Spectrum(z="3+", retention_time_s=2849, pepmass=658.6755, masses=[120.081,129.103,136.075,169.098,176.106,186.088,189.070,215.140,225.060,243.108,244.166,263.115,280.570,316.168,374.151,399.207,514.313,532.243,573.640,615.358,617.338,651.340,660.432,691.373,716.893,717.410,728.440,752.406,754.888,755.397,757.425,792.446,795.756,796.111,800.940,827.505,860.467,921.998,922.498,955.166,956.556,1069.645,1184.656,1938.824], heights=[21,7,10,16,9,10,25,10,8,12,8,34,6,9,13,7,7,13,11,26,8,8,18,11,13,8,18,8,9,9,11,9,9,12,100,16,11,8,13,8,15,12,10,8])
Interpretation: MGGQPAFTDLEVITNRPK
Match confidence: 99%
Alternatives: none in contention
Modified residues: none
Precursor error: +0.3 ppm
Intensity explained: 64%
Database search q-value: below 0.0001
Species: Homo sapiens
Observed mass: 1973.005 Da
Annotation:
  800.940 y14++
  615.358 y5
  189.070 b2
  120.081 Imm-F
  728.440 y6
  169.098 int. PA
  827.505 y7
  956.556 y8
  374.151 b4
  922.498 y17++ 13C
  532.243 int. PAFTD
  716.893 y12++
  1069.645 y9
  243.108 int. GGQ
  186.088 int. GQ
  1184.656 y10
  215.140 int. IT
  316.168 int. PAF
  921.998 y17++
  244.166 y2
  752.406 y13++
  514.313 y4
  129.103 y1-H2O

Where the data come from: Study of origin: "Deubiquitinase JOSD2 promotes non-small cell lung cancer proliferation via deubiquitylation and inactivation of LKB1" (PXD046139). organism=Homo sapiens. Peptides were produced with trypsin as the protease. The measurements used Q Exactive Plus as the mass spectrometer and HCD for fragmentation.